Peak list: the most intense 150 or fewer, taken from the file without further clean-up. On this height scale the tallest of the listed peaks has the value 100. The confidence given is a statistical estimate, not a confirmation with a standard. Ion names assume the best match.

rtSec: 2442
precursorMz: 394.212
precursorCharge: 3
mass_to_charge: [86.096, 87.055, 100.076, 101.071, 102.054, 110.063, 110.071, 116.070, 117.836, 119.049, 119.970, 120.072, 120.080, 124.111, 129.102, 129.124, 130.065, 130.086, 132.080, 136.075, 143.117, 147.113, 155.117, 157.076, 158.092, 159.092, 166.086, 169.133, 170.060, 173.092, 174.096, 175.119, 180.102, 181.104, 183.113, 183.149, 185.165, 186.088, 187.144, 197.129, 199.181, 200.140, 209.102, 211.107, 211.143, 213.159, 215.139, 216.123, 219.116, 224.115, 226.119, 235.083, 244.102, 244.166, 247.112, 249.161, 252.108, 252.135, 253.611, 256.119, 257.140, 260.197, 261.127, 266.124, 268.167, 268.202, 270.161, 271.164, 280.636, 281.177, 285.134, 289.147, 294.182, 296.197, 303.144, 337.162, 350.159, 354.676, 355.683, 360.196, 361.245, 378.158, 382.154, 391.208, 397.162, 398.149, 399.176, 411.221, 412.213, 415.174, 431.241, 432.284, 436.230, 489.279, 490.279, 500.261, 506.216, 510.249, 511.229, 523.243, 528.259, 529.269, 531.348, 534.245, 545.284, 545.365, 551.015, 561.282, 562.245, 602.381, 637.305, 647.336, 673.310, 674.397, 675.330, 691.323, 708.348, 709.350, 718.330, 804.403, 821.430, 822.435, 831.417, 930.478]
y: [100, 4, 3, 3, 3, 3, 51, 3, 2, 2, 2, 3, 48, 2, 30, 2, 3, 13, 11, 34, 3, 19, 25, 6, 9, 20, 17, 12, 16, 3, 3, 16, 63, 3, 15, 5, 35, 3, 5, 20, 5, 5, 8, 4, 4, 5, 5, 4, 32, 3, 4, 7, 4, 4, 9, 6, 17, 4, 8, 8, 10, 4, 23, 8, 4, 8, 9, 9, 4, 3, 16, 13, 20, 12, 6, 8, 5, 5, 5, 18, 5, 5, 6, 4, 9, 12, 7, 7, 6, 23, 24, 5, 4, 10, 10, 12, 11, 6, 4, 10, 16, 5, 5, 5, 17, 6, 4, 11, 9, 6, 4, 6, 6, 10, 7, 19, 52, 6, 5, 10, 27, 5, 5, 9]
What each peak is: y1 +K (147.113), y2 +F (294.182), y3 +H (431.241), y3^2 (216.123), y4 +N (545.284), y5 +Y (708.348), y5^2 (354.676), y6 +I (821.430), y6^2 (411.221), b2 +LM[Oxidation] (261.127), b3 +V (360.196), y1-18 (129.102), y1-17 (130.086), y4-17 (528.259), y5-17 (691.323), y6-17 (804.403), b2-64 (197.129), b3-64 (296.197), int(NHF) (399.176), int(YNH) (415.174), int(YNHF) (562.245), Imm-L/I (86.096), Imm-N (87.055), Imm-H (110.071), Imm-F (120.080), Imm-Y (136.075), y5 iso1 (709.350), y6 iso1 (822.435)
Possible sequences:
  LM[Oxidation]VIYNHFK: confident
Modified residues: oxidation on M2
Theoretical neutral mass: 1179.6111 Da
Matched intensity: 45%
Backbone bonds with an ion: 7 of 8
Observed mass: 1179.614 Da
Residues the ladder does not order: L1-M2

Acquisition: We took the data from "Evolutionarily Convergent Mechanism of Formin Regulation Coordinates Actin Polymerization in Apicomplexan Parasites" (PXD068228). Derived from Toxoplasma gondii ME49. Experimental condition: strain: ME49; extract: in-gel tryptic digest. The peptides result from digestion with trypsin. Spectra from Orbitrap Eclipse.